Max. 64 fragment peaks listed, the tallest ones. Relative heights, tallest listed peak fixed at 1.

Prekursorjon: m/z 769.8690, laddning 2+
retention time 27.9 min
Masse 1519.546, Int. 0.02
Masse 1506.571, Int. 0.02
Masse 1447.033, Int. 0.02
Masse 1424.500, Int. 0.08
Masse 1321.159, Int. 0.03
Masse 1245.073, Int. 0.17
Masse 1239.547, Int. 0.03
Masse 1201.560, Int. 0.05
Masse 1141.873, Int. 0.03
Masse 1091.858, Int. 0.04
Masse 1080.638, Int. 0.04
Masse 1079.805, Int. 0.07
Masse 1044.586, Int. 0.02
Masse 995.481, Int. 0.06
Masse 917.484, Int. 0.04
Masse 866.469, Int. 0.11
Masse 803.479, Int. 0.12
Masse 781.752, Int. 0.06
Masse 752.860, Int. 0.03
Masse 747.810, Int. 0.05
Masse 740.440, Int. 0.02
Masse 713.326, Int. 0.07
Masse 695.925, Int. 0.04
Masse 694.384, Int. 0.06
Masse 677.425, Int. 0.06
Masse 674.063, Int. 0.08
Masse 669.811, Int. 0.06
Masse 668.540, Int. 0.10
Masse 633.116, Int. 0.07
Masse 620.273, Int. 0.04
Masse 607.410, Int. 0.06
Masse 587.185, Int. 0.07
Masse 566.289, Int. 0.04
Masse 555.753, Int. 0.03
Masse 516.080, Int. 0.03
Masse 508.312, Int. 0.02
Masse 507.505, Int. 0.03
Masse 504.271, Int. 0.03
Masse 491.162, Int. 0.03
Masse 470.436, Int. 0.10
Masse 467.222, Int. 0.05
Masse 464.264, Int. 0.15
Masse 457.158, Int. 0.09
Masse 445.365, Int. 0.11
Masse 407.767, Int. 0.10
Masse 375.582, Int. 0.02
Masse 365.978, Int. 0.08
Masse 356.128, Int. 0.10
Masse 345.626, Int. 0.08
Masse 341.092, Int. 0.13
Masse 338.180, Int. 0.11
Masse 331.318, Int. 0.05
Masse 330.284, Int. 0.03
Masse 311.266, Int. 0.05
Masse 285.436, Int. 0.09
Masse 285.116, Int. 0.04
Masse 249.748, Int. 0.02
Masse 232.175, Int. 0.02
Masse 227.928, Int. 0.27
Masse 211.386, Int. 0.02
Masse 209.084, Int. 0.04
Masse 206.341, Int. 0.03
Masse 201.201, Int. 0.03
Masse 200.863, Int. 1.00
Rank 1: ISVEN(deam)EGDKVEYR, 90%
Molecular formula: C65H103N17O26
Explained intensity: 13%
Bond coverage: 9 of 12
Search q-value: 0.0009
Source protein: rRNA 2'-O-methyltransferase fibrillarin (101742289, A0A8R2AJ05)
Residues the ladder does not order: E6-D8, Y12-R13
Peak assignments:
m/z 338.180: y2
m/z 713.326: y12++
m/z 694.384: y5
m/z 995.481: y8
m/z 669.811: y11++
m/z 1201.560: b11
m/z 467.222: y3
m/z 566.289: y4
m/z 620.273: y10++
m/z 1239.547: y10
m/z 555.753: y9++

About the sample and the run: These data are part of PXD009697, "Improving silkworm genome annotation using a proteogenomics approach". This one is from Bombyx mori. Digestion protease: trypsin. MS/MS acquired on LTQ Orbitrap.